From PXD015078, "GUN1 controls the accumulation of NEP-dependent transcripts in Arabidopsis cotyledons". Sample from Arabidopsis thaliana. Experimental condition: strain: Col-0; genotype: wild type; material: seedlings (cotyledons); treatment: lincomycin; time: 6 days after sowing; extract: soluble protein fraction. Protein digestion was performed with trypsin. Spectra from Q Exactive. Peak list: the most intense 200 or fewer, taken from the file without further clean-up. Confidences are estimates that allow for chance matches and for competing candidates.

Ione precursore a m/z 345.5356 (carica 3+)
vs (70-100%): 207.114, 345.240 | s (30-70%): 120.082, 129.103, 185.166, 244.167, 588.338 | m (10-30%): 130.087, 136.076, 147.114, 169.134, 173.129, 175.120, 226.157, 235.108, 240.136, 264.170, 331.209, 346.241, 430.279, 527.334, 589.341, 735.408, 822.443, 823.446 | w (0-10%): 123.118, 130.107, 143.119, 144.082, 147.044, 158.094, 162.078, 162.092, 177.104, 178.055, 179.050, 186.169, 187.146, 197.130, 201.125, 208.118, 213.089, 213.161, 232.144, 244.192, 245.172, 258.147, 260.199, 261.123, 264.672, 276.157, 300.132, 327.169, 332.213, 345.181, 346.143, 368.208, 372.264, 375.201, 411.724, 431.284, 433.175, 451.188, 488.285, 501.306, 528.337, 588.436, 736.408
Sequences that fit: {"VISFSEKPK": "99%"}
Chemical formula: C48H79N11O14 | Precursor mass error: +4.0 ppm | Bond coverage: 7 of 8 | Neutral mass: 1033.585 Da | Stretches of unproven order: V1-I2
Assignments:
120.082	immonium F
129.103	y1-18
130.087	y1-17
130.107	y1-18 isotope
147.114	y1
185.166	a2
186.169	a2 isotope
213.161	b2
226.157	y2-18
244.167	y2
245.172	y2 isotope
327.169	int SEK-18
345.181	int SEK
368.208	y6^2+
372.264	y3
411.724	y7^2+
451.188	int SFSE
501.306	y4
588.338	y5
589.341	y5 isotope
735.408	y6
736.408	y6 isotope
822.443	y7
823.446	y7 isotope